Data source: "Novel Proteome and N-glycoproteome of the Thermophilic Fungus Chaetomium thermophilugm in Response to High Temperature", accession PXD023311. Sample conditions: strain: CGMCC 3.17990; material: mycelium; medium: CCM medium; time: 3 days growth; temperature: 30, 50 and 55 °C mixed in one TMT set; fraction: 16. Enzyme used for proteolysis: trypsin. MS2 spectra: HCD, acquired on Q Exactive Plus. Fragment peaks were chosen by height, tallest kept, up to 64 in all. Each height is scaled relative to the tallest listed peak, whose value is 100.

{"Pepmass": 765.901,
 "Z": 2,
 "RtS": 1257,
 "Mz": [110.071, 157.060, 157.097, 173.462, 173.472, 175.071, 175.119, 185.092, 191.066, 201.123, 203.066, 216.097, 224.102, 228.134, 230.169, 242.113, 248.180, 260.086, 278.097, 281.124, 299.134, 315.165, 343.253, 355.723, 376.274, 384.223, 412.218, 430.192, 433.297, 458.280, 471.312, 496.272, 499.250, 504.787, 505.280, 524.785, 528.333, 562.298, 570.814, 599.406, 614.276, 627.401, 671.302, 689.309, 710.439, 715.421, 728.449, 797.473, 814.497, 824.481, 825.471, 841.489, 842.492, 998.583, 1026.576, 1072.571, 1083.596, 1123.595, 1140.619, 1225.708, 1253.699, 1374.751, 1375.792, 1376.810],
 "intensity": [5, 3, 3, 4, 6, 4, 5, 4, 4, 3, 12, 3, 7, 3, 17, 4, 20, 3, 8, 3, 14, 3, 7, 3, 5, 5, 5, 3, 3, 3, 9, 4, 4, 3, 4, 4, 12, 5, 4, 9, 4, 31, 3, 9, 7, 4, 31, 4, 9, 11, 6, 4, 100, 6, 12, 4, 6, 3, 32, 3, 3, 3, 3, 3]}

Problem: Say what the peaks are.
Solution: int(GV) at 157.097 | int(SD-CO) at 175.071 | int(PS) at 185.092 | y2 at 191.066 | int(VT) at 201.123 | int(SD) at 203.066 | int(TN) at 216.097 | int(PSG-H2O) at 224.102 | int(GGL) at 228.134 | whole tag at 230.169 | int(PSG) at 242.113 | y3-H2O at 260.086 | y3 at 278.097 | int(NPS-H2O) at 281.124 | int(NPS) at 299.134 | int(VTN) at 315.165 | b1 at 343.253 | int(VTNP) at 412.218 | y5-H2O at 430.192 | b2 at 471.312 | int(PSGGLS) at 499.250 | b3 at 528.333 | a4 at 599.406 | b4 at 627.401 | y8-H2O at 671.302 | y8 at 689.309 | b5-H2O at 710.439 | b5 at 728.449 | a6 at 814.497 | b6-H2O at 824.481 | b6-NH3 at 825.471 | b6 at 842.492 | a8 at 998.583 | b8 at 1026.576 | b9 at 1083.596 | b10-NH3 at 1123.595 | b10 at 1140.619 | a11 at 1225.708 | b11 at 1253.699

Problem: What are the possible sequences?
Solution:
1. [+229.1629]-LQGVTNPSGGLSDG (confidence 0.99)

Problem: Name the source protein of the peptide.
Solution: Glucoamylase (CTHT_0002240, G0RZA2, Chaetomium thermophilum), residues 155 to 168.

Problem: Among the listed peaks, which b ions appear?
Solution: b1, b2, b3, b4, b5, b6, b8, b9, b10 and b11.

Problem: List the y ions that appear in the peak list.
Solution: y2, y3 and y8.

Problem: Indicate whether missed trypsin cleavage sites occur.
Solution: Missed cleavages: none.